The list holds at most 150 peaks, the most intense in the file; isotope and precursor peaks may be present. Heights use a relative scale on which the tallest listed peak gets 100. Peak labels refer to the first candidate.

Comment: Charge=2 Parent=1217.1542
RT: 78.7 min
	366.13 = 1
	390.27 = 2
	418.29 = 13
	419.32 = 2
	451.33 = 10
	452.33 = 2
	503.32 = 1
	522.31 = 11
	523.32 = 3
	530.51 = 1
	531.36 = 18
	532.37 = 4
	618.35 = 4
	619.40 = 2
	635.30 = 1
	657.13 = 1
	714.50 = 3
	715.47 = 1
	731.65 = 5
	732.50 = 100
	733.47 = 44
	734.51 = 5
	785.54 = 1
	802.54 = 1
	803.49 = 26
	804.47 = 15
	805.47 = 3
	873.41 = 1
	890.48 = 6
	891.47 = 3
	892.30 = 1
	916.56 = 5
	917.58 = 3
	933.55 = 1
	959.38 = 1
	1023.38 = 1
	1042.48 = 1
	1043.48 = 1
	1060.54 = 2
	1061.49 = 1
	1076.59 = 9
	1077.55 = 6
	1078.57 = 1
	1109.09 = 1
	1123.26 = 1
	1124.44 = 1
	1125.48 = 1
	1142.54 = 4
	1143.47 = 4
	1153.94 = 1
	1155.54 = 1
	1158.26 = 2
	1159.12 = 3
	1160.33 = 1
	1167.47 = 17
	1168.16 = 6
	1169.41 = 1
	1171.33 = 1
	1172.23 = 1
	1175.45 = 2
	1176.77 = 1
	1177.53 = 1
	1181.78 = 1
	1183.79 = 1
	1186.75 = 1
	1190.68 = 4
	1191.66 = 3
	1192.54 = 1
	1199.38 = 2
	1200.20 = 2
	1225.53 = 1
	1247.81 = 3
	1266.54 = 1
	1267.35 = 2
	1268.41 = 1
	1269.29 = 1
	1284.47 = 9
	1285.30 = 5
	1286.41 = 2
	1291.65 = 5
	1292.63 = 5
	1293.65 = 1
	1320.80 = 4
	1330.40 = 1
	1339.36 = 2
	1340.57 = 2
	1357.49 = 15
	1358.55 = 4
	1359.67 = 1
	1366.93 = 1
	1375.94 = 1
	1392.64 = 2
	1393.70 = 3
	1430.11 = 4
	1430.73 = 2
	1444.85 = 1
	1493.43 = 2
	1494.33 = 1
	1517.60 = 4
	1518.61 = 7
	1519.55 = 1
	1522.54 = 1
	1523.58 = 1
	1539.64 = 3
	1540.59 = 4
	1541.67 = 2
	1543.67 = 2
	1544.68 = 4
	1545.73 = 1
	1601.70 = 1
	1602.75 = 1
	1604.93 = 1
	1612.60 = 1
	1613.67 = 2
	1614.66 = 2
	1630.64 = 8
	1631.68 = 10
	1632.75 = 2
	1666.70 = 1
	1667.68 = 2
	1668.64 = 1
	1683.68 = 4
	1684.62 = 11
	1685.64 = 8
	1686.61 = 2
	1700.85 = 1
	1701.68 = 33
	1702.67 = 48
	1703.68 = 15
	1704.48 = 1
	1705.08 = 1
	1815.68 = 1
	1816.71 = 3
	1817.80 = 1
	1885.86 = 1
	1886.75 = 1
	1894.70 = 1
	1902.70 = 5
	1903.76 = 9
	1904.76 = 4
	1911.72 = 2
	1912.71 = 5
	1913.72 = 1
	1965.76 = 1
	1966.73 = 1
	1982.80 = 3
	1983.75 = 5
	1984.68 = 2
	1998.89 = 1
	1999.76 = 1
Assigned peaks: y4 732.50 | y4 isotope 733.47 | y13 or b13 1701.68 | y5 or b5 803.49 | b2 531.36 | b10 1357.49 | b1 418.29 | y2 522.31 | y1 451.33 | y7 1076.59 | b6 890.48 | y7 isotope 1077.55 | y9 1291.65 | y6 916.56 | y8 1190.68 | b2 isotope 532.37 | b8 1142.54 | b11 1517.60 | b10 isotope 1358.55 | b6 isotope 891.47 | b16 1982.80 | y6 isotope 917.58 | y8 isotope 1191.66 | y2 isotope 523.32 | b1 isotope 419.32 | y11 1543.67 | y1 isotope 452.33
Proposed peptide: [+304.2071]-IISNASC[+47.9847]TTNC[+57.0215]LAPLAK[+304.2071] (confidence 75%)
Measured neutral mass: 2432.294 Da

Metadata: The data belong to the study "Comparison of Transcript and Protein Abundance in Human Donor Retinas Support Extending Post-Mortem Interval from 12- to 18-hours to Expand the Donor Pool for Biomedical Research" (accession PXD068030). The sample derives from Homo sapiens. Sample details: material: retina (macular punch inferior to fovea); mixed in multiplex: post-mortem interval 12 h and 18 h, 7 donors; fraction: high pH fraction 31% acetonitrile. enzyme=trypsin. Setup: Orbitrap Eclipse, CID. MS2 resolution: low (0.5 m/z tolerance).